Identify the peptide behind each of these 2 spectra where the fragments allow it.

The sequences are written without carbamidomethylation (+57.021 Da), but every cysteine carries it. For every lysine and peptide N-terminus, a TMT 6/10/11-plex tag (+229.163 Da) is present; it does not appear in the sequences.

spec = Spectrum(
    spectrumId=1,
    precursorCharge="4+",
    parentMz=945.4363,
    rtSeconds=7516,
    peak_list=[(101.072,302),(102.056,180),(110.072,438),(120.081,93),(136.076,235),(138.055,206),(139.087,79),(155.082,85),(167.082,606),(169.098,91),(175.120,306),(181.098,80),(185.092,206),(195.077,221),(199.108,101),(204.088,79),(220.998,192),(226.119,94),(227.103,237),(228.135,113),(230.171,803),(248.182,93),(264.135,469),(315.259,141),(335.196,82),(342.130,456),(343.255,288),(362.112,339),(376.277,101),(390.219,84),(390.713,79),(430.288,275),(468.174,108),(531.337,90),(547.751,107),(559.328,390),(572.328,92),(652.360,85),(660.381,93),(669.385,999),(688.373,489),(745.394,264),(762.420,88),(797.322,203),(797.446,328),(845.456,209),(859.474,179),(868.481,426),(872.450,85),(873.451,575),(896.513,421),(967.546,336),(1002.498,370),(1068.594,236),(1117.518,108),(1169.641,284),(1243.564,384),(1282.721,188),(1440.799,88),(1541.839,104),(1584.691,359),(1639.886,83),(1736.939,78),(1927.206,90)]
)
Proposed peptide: LSEEGQEDS[Phospho]GPEDPPS[Phospho]PPTGTLTTAVQPFHLR
Conf.: 0.80
Alternatives: LSEEGQEDS[Phospho]GPEDPPSPPT[Phospho]GTLTTAVQPFHLR (prob. 0.15)
Positional isomers that this scan does not fully resolve.
From protein: U5 small nuclear ribonucleoprotein TSSC4 (Tssc4, Q9JHE7)
Residues: 49-80
Peak assignments, assuming the first: 101.07 is Imm-Q, 102.06 is Imm-E, 110.07 is Imm-H, 120.08 is Imm-F, 155.08 is internal GP, 175.12 is y1, 181.10 is internal PT-18, 199.11 is internal PT, 226.12 is internal QP, 227.10 is internal PE, 228.14 is internal VQ, 230.17 is intact tag, 315.26 is a1, 335.20 is y5(2+), 342.13 is internal PED, 343.26 is b1, 362.11 is internal PPS[Phospho], 390.71 is y6-17(2+), 430.29 is b2, 531.34 is a3, 559.33 is b3, 572.33 is y4, 652.36 is y5-17, 660.38 is a4, 669.39 is y5, 688.37 is b4, 745.39 is b5, 762.42 is y14-18(2+), 797.45 is y6, 845.46 is a6, 859.47 is y16-18(2+), 868.48 is y16(2+), 873.45 is b6, 896.51 is y7, 967.55 is y8, 1002.50 is b7, 1068.59 is y9, 1117.52 is b8, 1169.64 is y10, 1243.56 is b10-98, 1282.72 is y11, 1440.80 is y13, 1541.84 is y14, 1584.69 is b13-98

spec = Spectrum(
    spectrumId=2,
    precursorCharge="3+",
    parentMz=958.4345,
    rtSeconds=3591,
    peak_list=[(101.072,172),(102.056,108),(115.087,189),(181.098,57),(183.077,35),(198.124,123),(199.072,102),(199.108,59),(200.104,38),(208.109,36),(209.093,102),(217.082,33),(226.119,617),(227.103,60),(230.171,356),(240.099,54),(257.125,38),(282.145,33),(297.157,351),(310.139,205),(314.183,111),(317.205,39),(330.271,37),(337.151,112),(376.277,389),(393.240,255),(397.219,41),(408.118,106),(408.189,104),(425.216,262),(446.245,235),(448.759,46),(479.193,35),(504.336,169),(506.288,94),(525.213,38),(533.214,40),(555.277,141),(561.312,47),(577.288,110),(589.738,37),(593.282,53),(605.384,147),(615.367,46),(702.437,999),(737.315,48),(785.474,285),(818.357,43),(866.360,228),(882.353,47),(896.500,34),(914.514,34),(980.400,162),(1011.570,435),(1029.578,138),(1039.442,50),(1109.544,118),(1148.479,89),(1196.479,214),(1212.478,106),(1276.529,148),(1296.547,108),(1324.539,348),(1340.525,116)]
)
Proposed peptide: SEM[Oxidation]CENSEQPQAQPET[Phospho]PTQK
Conf.: 0.70
Alternatives: SEMCENSEQP[Oxidation]QAQPET[Phospho]PTQK (prob. 0.30)
Positional isomers that this scan does not fully resolve.
From protein: Reticulon-3 (Rtn3, Q9ES97)
Residues: 509-528
Peak assignments, assuming the first: 101.07 is Imm-Q, 102.06 is Imm-E, 230.17 is intact tag, 297.16 is internal PQA, 317.21 is b1, 376.28 is y1, 393.24 is y5-98(2+), 408.12 is internal PET[Phospho], 425.22 is internal QPQA, 446.25 is b2, 504.34 is y2, 506.29 is y7-98(2+), 555.28 is y7(2+), 593.28 is b3, 605.38 is y3, 702.44 is y4, 785.47 is y5-98, 818.36 is b5-64, 882.35 is b5, 914.51 is y6-98, 1011.57 is y7-98, 1109.54 is y7, 1148.48 is b8-64, 1212.48 is b8, 1276.53 is b9-64, 1340.53 is b9

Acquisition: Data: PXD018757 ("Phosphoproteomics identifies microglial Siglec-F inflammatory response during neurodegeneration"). Sample: Mus musculus. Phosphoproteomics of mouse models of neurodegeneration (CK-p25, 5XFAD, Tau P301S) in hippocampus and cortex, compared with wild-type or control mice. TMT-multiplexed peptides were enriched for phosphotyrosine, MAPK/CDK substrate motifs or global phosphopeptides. The sample: method: TMT labelled, phosphopeptide enrichment, LC-MS/MS. Enzyme used for proteolysis: trypsin. The method of fragmentation was HCD.